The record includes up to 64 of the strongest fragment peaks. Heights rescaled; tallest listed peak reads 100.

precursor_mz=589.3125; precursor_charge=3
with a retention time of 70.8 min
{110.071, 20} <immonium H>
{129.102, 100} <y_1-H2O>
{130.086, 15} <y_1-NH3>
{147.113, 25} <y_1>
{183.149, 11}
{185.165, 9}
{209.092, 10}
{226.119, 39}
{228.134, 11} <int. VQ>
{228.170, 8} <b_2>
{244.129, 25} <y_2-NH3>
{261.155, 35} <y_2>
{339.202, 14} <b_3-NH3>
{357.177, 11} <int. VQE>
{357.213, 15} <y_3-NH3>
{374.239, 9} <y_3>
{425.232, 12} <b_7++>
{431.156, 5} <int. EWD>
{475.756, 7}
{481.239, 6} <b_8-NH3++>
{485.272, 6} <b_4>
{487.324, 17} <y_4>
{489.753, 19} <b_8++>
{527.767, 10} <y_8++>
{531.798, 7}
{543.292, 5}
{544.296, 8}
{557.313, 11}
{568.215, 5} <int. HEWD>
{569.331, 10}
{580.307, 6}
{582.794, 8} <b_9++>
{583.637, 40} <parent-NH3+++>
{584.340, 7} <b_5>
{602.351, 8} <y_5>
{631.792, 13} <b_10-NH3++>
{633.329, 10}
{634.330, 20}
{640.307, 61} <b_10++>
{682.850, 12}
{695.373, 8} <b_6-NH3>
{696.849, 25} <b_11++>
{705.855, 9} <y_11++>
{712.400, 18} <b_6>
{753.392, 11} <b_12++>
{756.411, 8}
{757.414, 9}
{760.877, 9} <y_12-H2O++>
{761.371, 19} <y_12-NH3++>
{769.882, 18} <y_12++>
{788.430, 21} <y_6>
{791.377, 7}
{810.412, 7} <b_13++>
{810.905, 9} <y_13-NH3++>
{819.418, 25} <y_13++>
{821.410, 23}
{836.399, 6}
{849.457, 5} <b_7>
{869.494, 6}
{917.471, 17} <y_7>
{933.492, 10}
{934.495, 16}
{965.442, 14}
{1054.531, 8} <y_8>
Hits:
  KVQEVQHEWDLLNK - secure
Mods: none | Chemical formula: C79H124N22O24 | Monoisotopic mass: 1764.9159 Da | Error: -0.1 ppm | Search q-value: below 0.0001 | Protein: Histidine kinase/HSP90-like ATPase domain-containing protein (CHLRE_09g386750v5, A8J1U1) | Position in protein: 252-265 | Species: Chlamydomonas reinhardtii | Observed mass: 1764.916 Da

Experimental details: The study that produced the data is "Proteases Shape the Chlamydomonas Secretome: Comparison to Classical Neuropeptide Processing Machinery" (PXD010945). The sample was sourced from Chlamydomonas reinhardtii. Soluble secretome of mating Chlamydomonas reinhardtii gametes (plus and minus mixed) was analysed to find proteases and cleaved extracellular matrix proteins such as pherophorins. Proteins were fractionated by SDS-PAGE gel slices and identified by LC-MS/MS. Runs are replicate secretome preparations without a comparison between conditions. Sample details: material: soluble secretome of mating gametes; extract: SDS-PAGE gel slice, tryptic digest. Enzyme: trypsin. Tandem mass spectra were obtained on Orbitrap Fusion.